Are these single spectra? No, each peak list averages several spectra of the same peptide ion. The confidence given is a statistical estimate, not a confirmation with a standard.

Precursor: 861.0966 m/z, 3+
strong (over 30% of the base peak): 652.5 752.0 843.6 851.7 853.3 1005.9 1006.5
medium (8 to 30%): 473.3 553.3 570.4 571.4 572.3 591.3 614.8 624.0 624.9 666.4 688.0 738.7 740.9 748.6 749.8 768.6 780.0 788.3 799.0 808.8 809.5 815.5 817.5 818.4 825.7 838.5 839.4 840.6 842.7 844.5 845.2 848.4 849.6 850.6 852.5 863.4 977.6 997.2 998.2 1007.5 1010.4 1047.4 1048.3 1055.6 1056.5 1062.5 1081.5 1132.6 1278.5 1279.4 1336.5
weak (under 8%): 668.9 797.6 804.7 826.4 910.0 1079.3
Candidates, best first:
1. GENGIVGPTGPVGAAGPSGPNGPPGPAGSR (very likely)
Modified residues: none | Calculated mass: 2580.2681 Da | Share of listed intensity explained: 18%
Peak identities:
m/z 553.3: b_6-NH3
m/z 570.4: b_6
m/z 652.5: y_15++
m/z 788.3: b_19++
m/z 797.6: a_9
m/z 1006.5: y_11
m/z 1007.5: y_11 M+1

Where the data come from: The biological source of the sample is Rattus norvegicus. Note that fragmentation was by CID. Fragment m/z values are accurate only to about 0.5.